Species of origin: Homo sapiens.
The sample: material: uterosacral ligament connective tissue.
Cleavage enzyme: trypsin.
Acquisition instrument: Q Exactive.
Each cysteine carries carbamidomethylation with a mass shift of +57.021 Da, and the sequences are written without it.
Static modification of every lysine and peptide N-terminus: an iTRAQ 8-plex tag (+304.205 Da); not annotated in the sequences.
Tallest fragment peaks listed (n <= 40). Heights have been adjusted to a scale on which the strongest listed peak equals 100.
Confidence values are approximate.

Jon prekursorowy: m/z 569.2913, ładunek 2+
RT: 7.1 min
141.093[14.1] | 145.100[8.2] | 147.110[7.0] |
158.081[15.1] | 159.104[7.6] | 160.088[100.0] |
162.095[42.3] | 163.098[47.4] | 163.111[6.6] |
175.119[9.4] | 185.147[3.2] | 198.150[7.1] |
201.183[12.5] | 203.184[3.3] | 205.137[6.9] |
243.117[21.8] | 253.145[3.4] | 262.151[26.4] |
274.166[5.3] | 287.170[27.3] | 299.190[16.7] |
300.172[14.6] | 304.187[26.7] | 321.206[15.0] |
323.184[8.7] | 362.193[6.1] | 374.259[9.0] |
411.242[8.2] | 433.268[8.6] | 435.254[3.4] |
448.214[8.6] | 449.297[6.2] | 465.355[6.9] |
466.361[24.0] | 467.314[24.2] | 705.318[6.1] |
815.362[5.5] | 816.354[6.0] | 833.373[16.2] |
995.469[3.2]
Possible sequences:
#1 QQEGESR 0.90
Error: -4.2 ppm
Intensity explained: 10%
Residues the ladder does not order: Q2-E3, G4-E5
Interpreted peaks:
- y1, 175.119
- y2, 262.151
- y4, 448.214
- y6, 705.318
- b1, 433.268